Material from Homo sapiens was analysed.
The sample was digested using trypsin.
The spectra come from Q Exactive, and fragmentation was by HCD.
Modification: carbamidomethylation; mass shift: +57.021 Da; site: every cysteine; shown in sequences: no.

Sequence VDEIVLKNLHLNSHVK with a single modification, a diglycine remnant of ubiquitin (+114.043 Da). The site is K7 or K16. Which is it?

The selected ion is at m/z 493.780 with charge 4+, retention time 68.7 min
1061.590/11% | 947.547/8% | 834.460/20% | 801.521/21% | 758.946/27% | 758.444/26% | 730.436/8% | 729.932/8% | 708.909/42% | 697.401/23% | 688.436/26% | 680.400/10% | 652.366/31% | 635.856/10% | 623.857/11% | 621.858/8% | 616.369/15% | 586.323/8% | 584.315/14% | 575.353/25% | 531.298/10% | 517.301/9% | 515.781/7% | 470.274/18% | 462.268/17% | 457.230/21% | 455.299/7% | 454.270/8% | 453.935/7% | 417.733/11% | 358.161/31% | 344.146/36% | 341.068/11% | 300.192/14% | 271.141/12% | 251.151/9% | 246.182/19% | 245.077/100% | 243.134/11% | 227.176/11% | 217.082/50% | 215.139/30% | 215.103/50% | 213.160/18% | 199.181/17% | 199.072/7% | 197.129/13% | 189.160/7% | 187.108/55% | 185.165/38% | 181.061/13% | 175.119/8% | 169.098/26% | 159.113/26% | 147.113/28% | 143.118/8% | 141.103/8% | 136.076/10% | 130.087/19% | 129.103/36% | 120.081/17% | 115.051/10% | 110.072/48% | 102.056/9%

The peptide is VDEIVLK(gg)NLHLNSHVK; the site is K7. Placement on K7 fits y1 at 147.113, y6 at 697.401 and y7 at 834.460; placement on K16 does not.

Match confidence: 99%
Fragment assignments:
  187.108 a2
  215.103 b2
  110.072 immonium H
  708.909 y11^2
  129.103 y1-H2O
  344.146 b3
  652.366 y10^2
  358.161 int DEI
  147.113 y1
  758.946 y12^2+i
  758.444 y12^2
  697.401 y6
  457.230 b4
  834.460 y7
  246.182 y2
  130.087 y1-NH3
  470.274 y4
  584.315 y5
  1061.590 y9
  417.733 y7^2
  531.298 y9^2
  102.056 immonium E
  947.547 y8
  455.299 int VLK(gg)